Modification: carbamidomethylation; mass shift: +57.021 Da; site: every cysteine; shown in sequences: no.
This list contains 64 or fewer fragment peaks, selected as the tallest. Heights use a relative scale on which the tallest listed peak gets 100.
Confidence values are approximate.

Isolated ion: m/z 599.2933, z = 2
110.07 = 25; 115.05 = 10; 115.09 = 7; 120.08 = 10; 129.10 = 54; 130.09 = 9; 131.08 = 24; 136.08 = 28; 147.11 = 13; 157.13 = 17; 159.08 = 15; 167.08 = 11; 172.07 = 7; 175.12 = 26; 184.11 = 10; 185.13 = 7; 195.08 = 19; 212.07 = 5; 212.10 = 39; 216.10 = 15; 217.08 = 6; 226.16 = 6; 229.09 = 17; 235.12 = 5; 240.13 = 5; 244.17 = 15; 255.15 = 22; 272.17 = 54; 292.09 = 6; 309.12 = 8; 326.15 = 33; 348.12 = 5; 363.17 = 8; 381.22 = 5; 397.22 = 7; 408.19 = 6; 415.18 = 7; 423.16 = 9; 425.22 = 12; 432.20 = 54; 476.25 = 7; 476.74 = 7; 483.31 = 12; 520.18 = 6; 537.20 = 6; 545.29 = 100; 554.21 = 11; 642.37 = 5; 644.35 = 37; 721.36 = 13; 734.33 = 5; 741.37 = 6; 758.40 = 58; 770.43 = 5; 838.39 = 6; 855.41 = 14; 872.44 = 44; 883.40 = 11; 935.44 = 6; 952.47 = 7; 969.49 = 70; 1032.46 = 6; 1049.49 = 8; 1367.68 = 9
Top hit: GGNPNNVLCPR
Assignment confidence: 99%
PTMs: only the fixed ones
Formula: C48H80N18O16S
Monoisotopic mass: 1196.5720 Da
Precursor error: +0.0 ppm
Share of listed intensity explained: 60%
Bonds covered: 9 of 10
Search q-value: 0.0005
From protein: U5 small nuclear ribonucleoprotein 200 kDa helicase (LOC118278145, A0A9R0E0K4)
Precursor neutral mass: 1196.572 Da
Explained peaks: 115.05: b2, 172.07: int GN, 175.12: y1, 184.11: int NP-CO, 212.10: int NP, 229.09: b3, 255.15: y2-NH3, 272.17: y2, 309.12: b4-NH3, 326.15: b4, 415.18: y3-NH3, 423.16: b5-NH3, 425.22: int PNNV, 432.20: y3, 476.74: y8-NH3^2, 537.20: b6-NH3, 545.29: y4, 644.35: y5, 741.37: y6-NH3, 758.40: y6, 855.41: y7-NH3, 872.44: y7, 952.47: y8-NH3, 969.49: y8

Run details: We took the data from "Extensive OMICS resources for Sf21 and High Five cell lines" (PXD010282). Organisms in this study: Spodoptera frugiperda and Trichoplusia ni. Recorded for this sample: strain: Sf21; material: cells; extract: tryptic peptides, high pH reversed-phase prefractionated; method: MaxQuant Andromeda peak list, HCD FTMS. Peptides were generated by digestion with trypsin. These are deconvoluted peaks, so an ion of higher charge, the precursor included, can appear at its 1+ m/z.